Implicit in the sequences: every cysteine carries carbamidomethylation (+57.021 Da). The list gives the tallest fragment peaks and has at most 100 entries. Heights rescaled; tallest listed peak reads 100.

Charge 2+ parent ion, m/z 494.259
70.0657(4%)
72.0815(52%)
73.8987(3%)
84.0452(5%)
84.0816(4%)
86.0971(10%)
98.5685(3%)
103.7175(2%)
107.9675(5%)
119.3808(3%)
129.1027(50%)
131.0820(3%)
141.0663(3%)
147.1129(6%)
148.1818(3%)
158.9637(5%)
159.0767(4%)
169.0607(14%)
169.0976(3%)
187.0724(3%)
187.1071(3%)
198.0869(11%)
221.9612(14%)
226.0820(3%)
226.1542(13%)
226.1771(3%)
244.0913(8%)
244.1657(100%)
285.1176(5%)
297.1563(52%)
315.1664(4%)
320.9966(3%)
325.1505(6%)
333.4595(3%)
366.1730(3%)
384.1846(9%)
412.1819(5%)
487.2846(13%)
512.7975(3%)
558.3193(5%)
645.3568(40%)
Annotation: 70.0657 [immonium P], 72.0815 [immonium V], 84.0452 [immonium E-H2O], 84.0816 [immonium K-NH3], 129.1027 [y1-H2O], 147.1129 [y1], 159.0767 [a2], 169.0607 [b2-H2O], 169.0976 [int VS-H2O], 187.0724 [b2], 187.1071 [int VS], 226.0820 [b3-H2O], 226.1542 [y2-H2O], 244.0913 [b3], 244.1657 [y2], 315.1664 [int GVSA], 325.1505 [b4-H2O], 412.1819 [b5-H2O], 487.2846 [y5], 558.3193 [y6], 645.3568 [y7]
Top hit: EGGVSAGSVPK
P(correct): 99%
Chemical formula: C41H70N12O16
Matched intensity: 70%
Bond coverage: 7 of 10
Residues the ladder does not order: E1-G2, G7-V9

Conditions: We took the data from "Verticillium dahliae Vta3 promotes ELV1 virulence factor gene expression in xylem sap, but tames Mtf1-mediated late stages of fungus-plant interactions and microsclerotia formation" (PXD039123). Organism: Verticillium dahliae JR2. The study examines how the transcription factor Vta3 of the tomato wilt fungus Verticillium dahliae controls virulence genes and the regulator Mtf1. For proteomics, GFP-Trap pull-downs from the wild type, a free-GFP strain and a Vta3-GFP strain tested whether Mtf1 co-purifies with Vta3. Sample conditions: strain: JR2; material: mycelium; medium: potato dextrose medium; time: 5 days growth; extract: GFP-Trap pull-down eluate. Proteolytic enzyme: trypsin. The mass spectrometer used for acquisition was Q Exactive HF. These are deconvoluted peaks, so an ion of higher charge, the precursor included, can appear at its 1+ m/z.